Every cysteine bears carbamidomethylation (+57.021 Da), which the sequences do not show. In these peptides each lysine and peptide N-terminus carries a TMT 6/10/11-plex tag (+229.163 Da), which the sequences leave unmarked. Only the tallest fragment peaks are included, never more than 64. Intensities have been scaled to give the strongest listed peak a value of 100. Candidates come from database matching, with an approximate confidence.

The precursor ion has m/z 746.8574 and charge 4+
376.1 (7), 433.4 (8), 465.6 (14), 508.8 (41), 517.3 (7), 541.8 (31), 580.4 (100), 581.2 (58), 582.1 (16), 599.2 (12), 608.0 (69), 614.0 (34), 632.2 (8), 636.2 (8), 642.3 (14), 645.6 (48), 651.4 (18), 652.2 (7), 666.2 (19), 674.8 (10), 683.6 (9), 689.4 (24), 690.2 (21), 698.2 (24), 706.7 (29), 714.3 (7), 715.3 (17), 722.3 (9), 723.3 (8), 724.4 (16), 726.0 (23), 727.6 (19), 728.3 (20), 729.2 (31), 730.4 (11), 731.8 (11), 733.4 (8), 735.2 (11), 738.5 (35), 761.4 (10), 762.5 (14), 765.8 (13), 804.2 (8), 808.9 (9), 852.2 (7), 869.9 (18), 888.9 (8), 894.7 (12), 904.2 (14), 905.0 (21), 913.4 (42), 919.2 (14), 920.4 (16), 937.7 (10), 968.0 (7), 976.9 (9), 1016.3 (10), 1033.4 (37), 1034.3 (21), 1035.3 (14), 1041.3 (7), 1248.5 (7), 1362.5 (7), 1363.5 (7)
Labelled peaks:
433.4: y3 +EER
804.2: y6 +NQE
919.2: y7 +D
1033.4: y8 +N
1362.5: y11 +DTL
731.8: y12 2+ +V
913.4: y15 2+ +PHE
698.2: b8 2+
762.5: b9 2+ +E
541.8: b10 3+ +V
869.9: b11 2+ +D
920.4: b12 2+ +T
614.0: b12 3+
976.9: b13 2+ +L
894.7: b19 3+
937.7: b20 3+ +E
1016.3: y8-NH3
1034.3: y8 13C
1363.5: y11 13C
Call: EEGEKEPHEVDTLNDNQEEER [firm]
Modified residues: only the fixed ones; Molecular formula: C117[13C]8H196N32[15N]2O50; Explained intensity: 28%; Source protein: SPARC like 1 (SPARCL1, A0A4X1U4N7); Location: 224-244; Order not fixed by the main ion series: E1-E6, P7-H8, N16-E18

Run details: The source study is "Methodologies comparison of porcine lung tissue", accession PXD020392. The sample was taken from Sus scrofa domesticus. Conditions of this sample: material: lung tissue; tmt mix: control and hydrogen sulfide inhalation lung samples; fraction: fraction 4. Protein digestion was performed with trypsin. The spectra come from Orbitrap Fusion Lumos, and fragmentation was by CID. Fragment m/z values are accurate only to about 0.5.